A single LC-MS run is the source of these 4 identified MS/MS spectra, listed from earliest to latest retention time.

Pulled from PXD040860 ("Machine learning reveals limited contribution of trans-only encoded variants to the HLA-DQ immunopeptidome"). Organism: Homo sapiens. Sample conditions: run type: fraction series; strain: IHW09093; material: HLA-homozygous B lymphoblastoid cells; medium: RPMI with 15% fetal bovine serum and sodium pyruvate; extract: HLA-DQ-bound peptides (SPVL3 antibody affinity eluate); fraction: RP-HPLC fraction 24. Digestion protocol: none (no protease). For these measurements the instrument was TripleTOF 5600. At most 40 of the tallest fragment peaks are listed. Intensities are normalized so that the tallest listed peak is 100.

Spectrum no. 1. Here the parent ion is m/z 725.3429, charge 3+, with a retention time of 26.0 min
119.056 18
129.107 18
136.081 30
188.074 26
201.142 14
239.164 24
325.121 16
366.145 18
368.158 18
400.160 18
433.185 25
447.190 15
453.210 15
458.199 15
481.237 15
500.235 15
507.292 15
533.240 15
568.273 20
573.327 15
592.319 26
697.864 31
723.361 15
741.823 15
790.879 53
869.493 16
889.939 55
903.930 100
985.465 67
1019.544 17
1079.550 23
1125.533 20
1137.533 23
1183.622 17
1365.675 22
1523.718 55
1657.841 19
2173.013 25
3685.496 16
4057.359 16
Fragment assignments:
- b15++, 903.93
- b16++, 985.47
- b12, 1523.72
- b13++, 790.88
- b11++, 697.86
- y2, 368.16
- b3-NH3, 400.16
- int. IEQE, 500.24
- b6-H2O, 723.36
Proposed sequence: RMEPRAPWIEQEGPEYW
Confidence: 90%
Not ruled out: n/a
PTMs: none
Formula: C99H140N26O28S
Precursor error: +0.8 ppm
Cleavages seen: 5 of 16
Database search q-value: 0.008
Protein match: HLA class I histocompatibility antigen, A alpha chain (HLA-A, P04439)
Precursor neutral mass: 2173.007 Da

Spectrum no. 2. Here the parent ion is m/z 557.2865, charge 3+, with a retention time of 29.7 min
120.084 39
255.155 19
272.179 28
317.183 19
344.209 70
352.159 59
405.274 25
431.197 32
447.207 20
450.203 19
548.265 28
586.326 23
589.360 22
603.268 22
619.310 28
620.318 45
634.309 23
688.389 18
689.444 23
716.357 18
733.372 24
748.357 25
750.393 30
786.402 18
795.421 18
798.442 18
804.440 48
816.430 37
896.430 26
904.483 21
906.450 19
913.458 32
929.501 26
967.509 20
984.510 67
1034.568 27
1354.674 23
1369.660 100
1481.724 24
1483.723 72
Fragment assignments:
- b4-H2O, 431.20
- b5, 548.27
- b6, 619.31
- b7-H2O, 748.36
- b13, 1481.72
- y8, 904.48
- y7-NH3, 786.40
- y6, 688.39
Proposed sequence: TPSYVAFTDTERLIG
Confidence: 90%
Not ruled out: n/a
PTMs: none
Formula: C75H116N18O25
Precursor error: +1.1 ppm
Cleavages seen: 5 of 14
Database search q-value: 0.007
Precursor neutral mass: 1668.838 Da

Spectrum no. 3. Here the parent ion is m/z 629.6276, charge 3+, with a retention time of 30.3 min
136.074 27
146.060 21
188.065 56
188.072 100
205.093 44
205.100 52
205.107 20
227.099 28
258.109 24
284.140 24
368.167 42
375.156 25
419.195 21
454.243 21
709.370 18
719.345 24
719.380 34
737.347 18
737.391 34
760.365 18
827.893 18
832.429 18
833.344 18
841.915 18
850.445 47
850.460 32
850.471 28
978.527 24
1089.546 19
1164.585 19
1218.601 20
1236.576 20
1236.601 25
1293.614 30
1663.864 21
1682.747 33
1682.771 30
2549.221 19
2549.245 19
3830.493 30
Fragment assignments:
- y1, 205.10
- y2, 368.17
- b7, 850.46
- b14, 1682.77
- b11, 1293.61
- b2, 227.10
- imm Y, 136.07
- b10, 1236.60
- b4, 454.24
- b10-H2O, 1218.60
- b9-H2O, 1089.55
- b13++, 760.37
Proposed sequence: EPRAPWIEQEGPEYW
Confidence: 98%
Not ruled out: n/a
PTMs: none
Formula: C88H119N21O26
Precursor error: -1.3 ppm
Cleavages seen: 7 of 14
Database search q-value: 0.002
Precursor neutral mass: 1885.861 Da

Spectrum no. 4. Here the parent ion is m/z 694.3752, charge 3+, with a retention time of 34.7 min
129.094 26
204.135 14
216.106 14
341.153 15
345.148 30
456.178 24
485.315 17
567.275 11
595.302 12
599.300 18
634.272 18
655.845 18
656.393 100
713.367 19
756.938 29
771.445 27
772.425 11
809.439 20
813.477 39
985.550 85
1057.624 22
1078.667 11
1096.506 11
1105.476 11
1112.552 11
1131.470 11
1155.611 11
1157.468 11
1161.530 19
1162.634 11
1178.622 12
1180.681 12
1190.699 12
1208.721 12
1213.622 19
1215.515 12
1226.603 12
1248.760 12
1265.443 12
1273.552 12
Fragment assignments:
- y6, 656.39
- y9, 985.55
- y15++, 813.48
- y14++, 756.94
- b4, 456.18
- b13++, 713.37
- b12++, 655.85
- b11++, 599.30
- y2, 204.14
Proposed sequence: DPDQITNIAKTIDPELLGK
Confidence: 90%
Not ruled out: n/a
PTMs: none
Formula: C91H153N23O32
Precursor error: -0.7 ppm
Cleavages seen: 7 of 18
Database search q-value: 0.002
Protein match: N-acetylglucosamine-6-sulfatase (GNS, P15586)
Precursor neutral mass: 2080.104 Da